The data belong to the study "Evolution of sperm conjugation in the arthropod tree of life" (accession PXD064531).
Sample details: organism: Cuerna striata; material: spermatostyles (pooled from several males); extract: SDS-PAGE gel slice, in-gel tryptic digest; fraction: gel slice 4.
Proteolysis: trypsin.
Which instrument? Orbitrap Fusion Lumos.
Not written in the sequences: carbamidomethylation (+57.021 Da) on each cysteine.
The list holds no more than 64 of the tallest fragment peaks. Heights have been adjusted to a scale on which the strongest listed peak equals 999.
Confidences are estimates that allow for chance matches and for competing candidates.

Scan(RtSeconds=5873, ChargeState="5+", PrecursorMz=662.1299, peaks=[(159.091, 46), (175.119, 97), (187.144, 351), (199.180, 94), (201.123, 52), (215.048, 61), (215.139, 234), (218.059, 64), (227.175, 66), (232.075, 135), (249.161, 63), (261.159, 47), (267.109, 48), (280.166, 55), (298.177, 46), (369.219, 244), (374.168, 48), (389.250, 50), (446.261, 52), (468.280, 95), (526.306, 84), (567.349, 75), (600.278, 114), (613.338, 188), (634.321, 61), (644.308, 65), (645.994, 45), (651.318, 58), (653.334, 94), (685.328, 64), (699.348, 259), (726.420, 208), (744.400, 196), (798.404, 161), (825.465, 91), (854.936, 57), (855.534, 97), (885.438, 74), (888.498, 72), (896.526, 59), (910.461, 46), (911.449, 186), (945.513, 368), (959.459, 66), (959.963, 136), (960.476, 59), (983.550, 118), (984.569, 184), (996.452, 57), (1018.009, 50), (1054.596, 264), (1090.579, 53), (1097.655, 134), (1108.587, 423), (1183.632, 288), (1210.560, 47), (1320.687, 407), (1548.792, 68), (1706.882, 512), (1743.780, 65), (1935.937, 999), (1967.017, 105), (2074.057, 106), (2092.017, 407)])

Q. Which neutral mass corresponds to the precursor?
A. Taking the proton mass 1.00728 off the m/z and then multiplying by 5 gives 3305.613 Da.

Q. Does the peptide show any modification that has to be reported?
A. None to report.

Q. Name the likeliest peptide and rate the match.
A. ACPSIAVVLSGCGVNDGTEVHEASAVLSHITR 0.99

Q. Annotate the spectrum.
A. 175.119 y1; 187.144 IT-CO internal; 201.123 SI internal; 215.139 IT internal; 218.059 GC internal; 232.075 b2; 267.109 HE internal; 280.166 PSI-H2O internal; 298.177 PSI internal; 389.250 y3; 468.280 PSIAV internal; 526.306 y4; 567.349 PSIAVV internal; 600.278 b6; 613.338 y5; 645.994 y18+++; 699.348 b7; 726.420 y6; 798.404 b8; 896.526 y8; 911.449 y17++; 959.459 y18-H2O++; 959.963 y18-NH3++; 983.550 y9; 1018.009 y19++; 1054.596 y10; 1183.632 y11; 1320.687 y12; 1548.792 y14; 1706.882 y16; 1935.937 y18; 2074.057 y20-H2O; 2092.017 y20